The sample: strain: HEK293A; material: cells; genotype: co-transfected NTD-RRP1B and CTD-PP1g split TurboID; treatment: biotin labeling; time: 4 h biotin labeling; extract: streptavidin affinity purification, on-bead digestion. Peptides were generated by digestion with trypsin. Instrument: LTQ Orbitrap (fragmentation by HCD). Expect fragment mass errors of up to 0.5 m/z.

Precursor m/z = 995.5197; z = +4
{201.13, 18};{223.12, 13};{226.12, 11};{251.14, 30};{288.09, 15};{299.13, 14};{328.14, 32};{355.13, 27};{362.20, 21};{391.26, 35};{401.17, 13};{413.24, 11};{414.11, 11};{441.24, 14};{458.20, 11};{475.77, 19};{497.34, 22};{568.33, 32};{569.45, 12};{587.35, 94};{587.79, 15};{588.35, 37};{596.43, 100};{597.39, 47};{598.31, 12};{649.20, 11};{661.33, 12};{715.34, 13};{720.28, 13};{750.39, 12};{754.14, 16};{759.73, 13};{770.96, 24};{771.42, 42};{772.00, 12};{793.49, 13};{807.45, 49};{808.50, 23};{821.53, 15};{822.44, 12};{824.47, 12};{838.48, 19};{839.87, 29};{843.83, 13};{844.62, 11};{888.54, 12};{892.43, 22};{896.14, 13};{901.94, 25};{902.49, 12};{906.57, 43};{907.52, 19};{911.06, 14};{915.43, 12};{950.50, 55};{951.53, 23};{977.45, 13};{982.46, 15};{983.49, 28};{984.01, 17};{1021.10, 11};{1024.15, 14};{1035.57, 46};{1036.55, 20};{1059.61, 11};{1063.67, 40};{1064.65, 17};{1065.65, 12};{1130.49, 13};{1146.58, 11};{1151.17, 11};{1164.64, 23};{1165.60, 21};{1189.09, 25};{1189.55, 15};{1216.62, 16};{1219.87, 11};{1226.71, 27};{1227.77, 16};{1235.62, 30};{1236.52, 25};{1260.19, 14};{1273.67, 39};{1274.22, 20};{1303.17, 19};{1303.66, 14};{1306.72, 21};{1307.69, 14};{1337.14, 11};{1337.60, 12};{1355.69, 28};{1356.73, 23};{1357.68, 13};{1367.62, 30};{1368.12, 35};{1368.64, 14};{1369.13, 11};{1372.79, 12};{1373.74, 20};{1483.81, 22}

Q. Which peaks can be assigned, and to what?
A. y3 at 391.26, b8²⁺ at 475.77, b4 at 497.34, y5 at 587.35, b5 at 596.43, b5 13C at 597.39, y6 at 750.39, b13²⁺ at 771.42, a7 at 793.49, y7 at 807.45, y7 13C at 808.50, b7 at 821.53, y8-H2O at 888.54, y8 at 906.57, y8 13C at 907.52, b8 at 950.50, b8 13C at 951.53, y9 at 1035.57, y9 13C at 1036.55, b9 at 1063.67, b9 13C at 1064.65, y10-H2O at 1146.58, y10 at 1164.64, y10 13C at 1165.60, b21²⁺ at 1216.62, b10 at 1226.71, b10 13C at 1227.77, y11 at 1235.62, y11 13C at 1236.52, y12 at 1306.72, y12 13C at 1307.69, b23²⁺ at 1337.14, b11 at 1355.69, b11 13C at 1356.73, b24²⁺ at 1372.79, b12 at 1483.81

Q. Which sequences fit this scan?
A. RILNVPQELYEKGYVKDVDDGLQAAEEVGYPVMIK, very strong

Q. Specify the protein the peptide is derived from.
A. Acetyl-CoA carboxylase 1 (ACACA, Q13085), residues 277 to 311.

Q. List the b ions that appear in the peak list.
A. b4, b5, b7, b8, b9, b10, b11, b12, b13, b21, b23 and b24.

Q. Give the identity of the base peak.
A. Peak m/z 596.43 -> b5: the first 5 residues (RILNV), charge 1+.

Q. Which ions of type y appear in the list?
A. y3, y5, y6, y7, y8, y9, y10, y11 and y12.